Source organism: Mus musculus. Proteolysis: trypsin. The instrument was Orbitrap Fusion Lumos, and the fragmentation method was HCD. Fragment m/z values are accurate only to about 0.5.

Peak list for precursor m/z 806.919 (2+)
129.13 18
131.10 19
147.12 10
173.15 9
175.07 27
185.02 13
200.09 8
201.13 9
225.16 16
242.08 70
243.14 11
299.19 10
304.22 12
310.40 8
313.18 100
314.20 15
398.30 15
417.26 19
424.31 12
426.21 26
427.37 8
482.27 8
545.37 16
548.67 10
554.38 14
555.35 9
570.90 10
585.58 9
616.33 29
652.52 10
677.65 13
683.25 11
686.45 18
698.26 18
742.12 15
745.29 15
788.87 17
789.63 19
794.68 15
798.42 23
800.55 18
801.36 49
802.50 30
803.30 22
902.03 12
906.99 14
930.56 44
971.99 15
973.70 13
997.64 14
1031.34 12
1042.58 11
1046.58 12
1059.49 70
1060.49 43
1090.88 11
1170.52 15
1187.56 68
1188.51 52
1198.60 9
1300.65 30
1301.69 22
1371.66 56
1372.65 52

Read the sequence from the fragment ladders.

The precursor's neutral mass is 1611.823 Da, given m/z 806.919 and charge 2+.

y ladder from the C-terminus, baseline water + proton = 19.018:
y1 175.07: +156.05 = R
y2 304.22: +129.15 = E
y3 417.26: +113.04 = L/I
y4 545.37: +128.11 = K/Q
y5 616.33: +70.96 = A
y7 801.36: +185.03 = a gap (could be A + N, or G + K/Q, in either order)
y8 930.56: +129.20 = E
y9 1059.49: +128.93 = E
y10 1187.56: +128.07 = K/Q
y11 1300.65: +113.09 = L/I
y12 1371.66: +71.01 = A
From the last y ion to the whole peptide (MH+): 241.17 = a gap (could be K/Q + L/I, in either order)

b series | from N-terminus | start H+ (1.007):
b2 242.08: +241.07 = a gap (could be K/Q + L/I, in either order)
b3 313.18: +71.10 = A
b4 426.21: +113.03 = L/I
b5 554.38: +128.17 = K/Q
b6 683.25: +128.87 = E

Together the steps give {241.07}AL(K/Q)EE{185.03}A(K/Q)LER, with each open stretch written as its mass. L = Leu or Ile.

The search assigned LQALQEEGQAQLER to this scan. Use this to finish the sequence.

The gap of 241.07 is LQ, calculated 241.143.
The gap of 185.03 is GQ, calculated 185.080.
The peptide's calculated mass is 1611.822 Da.

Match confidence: 99%
Peak identities:
| m/z | ion |
|---|---|
| 175.07 | y1 |
| 304.22 | y2 |
| 417.26 | y3 |
| 545.37 | y4 |
| 616.33 | y5 |
| 801.36 | y7 |
| 930.56 | y8 |
| 1059.49 | y9 |
| 1187.56 | y10 |
| 1300.65 | y11 |
| 1371.66 | y12 |
| 686.45 | y12^2 |
| 242.08 | b2 |
| 313.18 | b3 |
| 426.21 | b4 |
| 554.38 | b5 |
| 683.25 | b6 |
| 1170.52 | y10-NH3 |
| 225.16 | b2-NH3 |
| 398.30 | a4 |
| 427.37 | b4+i |
| 802.50 | y7+i |
| 1060.49 | y9+i |
| 1188.51 | y10+i |
| 1301.69 | y11+i |
| 1372.65 | y12+i |